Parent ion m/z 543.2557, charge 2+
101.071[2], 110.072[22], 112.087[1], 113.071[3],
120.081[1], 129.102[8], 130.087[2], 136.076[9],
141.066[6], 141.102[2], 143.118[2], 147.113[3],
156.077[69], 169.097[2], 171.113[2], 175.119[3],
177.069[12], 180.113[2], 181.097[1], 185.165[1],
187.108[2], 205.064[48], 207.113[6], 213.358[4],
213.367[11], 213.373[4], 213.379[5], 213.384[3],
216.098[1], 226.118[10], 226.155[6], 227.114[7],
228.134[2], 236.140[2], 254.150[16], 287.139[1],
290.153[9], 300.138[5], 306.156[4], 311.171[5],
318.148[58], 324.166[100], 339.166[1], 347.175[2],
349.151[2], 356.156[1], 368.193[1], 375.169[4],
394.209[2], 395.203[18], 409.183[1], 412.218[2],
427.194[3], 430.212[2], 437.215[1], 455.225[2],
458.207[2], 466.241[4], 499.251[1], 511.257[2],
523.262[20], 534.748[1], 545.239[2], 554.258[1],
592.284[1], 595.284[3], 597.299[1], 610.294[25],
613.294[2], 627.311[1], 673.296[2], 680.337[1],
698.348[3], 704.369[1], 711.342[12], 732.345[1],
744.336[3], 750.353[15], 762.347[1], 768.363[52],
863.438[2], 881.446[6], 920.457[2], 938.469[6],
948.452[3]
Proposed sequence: M[Oxidation]GLGTSGAAPAH (firm, 99%)
Modifications: oxidation on M1; Formula: C44H72N14O16S; Theoretical neutral mass: 1084.4971 Da; Matched intensity: 82%; Bonds covered: 11 of 11; Order taken from the database: none
Ion assignments:
110.07,immonium H
141.07,b2-CH4SO+
141.10,internal AP-CO
143.12,internal GL-CO
156.08,y1+
169.10,internal AP
171.11,internal GL
177.07,a2+
205.06,b2+
216.10,internal SGA
227.11,y2+
228.13,internal GLG
254.15,b3-CH4SO+
290.15,a3+
300.14,b3-H2O+
306.16,y3-H2O+
311.17,b4-CH4SO+
318.15,b3+
324.17,y3+
347.18,a4+
375.17,b4+
395.20,y4+
412.22,b5-CH4SO+
458.21,b5-H2O+
466.24,y5+
499.25,b6-CH4SO+
511.26,precursor-CH4SO++
523.26,y6+
545.24,b6-H2O+
592.28,y7-H2O+
610.29,y7+
627.31,b8-CH4SO+
673.30,b8-H2O+
698.35,b9-CH4SO+
711.34,y8+
744.34,b9-H2O+
750.35,y9-H2O+
762.35,b9+
768.36,y9+
863.44,y10-H2O+
881.45,y10+
920.46,y11-H2O+
938.47,y11+

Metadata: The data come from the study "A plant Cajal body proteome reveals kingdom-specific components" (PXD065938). The sample was obtained from Nicotiana benthamiana. Digest: trypsin. Note that fragments of known charge are reported as if singly charged.